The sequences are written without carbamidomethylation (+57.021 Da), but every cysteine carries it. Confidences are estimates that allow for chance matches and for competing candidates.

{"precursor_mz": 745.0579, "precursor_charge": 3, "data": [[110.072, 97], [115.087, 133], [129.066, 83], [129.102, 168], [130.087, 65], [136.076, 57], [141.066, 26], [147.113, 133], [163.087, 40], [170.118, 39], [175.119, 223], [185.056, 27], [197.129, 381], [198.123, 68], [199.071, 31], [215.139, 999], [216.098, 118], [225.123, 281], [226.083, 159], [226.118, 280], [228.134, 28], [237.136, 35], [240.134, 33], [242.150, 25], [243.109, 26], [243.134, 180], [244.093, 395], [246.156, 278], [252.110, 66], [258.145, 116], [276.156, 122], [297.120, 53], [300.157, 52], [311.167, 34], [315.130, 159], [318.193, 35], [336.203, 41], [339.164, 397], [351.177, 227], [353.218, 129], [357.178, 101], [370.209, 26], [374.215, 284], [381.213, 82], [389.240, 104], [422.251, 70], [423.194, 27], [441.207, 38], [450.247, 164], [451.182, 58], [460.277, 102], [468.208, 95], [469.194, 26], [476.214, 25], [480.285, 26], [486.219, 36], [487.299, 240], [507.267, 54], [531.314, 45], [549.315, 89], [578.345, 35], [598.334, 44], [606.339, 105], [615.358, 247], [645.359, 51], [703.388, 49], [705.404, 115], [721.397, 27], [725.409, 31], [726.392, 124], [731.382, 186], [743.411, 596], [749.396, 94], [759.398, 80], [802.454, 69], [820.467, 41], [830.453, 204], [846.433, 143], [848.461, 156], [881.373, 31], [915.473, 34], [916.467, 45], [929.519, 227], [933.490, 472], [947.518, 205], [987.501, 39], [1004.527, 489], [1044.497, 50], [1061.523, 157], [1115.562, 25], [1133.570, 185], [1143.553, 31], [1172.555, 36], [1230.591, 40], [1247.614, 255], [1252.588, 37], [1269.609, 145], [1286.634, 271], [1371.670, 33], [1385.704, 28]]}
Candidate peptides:
#1 ELGVVNHVVPQNTSNNAALEK, 0.99
Error: +0.9 ppm
Explained intensity: 39%
Backbone bonds with an ion: 14 of 20
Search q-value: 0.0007
Protein match: Methylglutaconyl-CoA hydratase, mitochondrial (LOC126912970, A0A2H1WVB4)
Position in protein: 208-228
Taxon: Spodoptera frugiperda
Measured neutral mass: 2232.152 Da
Fragment matches: a2 215.14, b2-18 225.12, y12 1286.63, VNH internal 351.18, b9-18 929.52, b8-18 830.45, b7-18 731.38, b2 243.13, y1-18 129.10, VVNH internal 450.25, y10 1061.52, b8 848.46, y12-17 1269.61, y8 846.43, y1 147.11, y2 276.16, y2-18 258.15, y3 389.24, y4 460.28, imm. H 110.07, b7 749.40, b4-18 381.21, y7 759.40, y1-17 130.09, b3 300.16, y6 645.36, y10-17 1044.50, y5 531.31, HVV internal 336.20, a8 820.47, y19-17^2 987.50, PQNT internal 441.21, y11-17 1172.56, y13 1385.70, a7 721.40, b5-18 480.29, GVVN internal 370.21

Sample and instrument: The study's record names Spodoptera frugiperda and Trichoplusia ni. Conditions of this sample: strain: Sf21; material: cells; extract: tryptic peptides, high pH reversed-phase prefractionated; method: MaxQuant Andromeda peak list, HCD FTMS. The digestion used trypsin. The peak lists were processed by MaxQuant, which moves fragments of known charge to their 1+ m/z.